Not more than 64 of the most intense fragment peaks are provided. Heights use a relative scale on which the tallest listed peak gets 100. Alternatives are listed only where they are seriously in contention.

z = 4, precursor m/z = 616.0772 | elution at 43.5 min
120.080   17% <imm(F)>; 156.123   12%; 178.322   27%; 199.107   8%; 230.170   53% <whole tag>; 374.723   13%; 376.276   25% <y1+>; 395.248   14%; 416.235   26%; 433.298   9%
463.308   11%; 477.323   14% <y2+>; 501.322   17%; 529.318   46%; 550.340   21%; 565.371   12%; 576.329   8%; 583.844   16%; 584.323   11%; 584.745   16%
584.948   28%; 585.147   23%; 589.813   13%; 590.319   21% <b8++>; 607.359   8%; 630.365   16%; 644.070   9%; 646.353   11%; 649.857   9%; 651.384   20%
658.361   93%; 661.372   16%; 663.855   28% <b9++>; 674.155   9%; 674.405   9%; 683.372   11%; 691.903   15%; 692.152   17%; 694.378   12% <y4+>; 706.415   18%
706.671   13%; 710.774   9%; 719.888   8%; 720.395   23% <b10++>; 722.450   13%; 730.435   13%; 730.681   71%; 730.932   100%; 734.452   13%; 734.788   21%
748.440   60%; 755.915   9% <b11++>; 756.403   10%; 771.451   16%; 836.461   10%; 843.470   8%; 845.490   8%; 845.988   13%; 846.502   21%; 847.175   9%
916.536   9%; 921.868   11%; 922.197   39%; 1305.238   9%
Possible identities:
1) RK[TMT6plex]TSDFNTFLAQEGC[Carbamidomethyl]TK[TMT6plex] 90%
Formula: C101[13C]8H175N27[15N]2O33S
Calculated mass: 2460.2837 Da
Bond coverage: 7 of 16
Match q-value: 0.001
Precursor neutral mass: 2460.280 Da

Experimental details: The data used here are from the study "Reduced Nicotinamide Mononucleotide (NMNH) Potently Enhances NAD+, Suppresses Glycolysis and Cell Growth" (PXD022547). The biological source of the sample is Homo sapiens. Sample details: material: cultured cells. The proteins were cleaved with trypsin. Acquisition details: instrument Orbitrap Fusion Lumos, fragmentation HCD.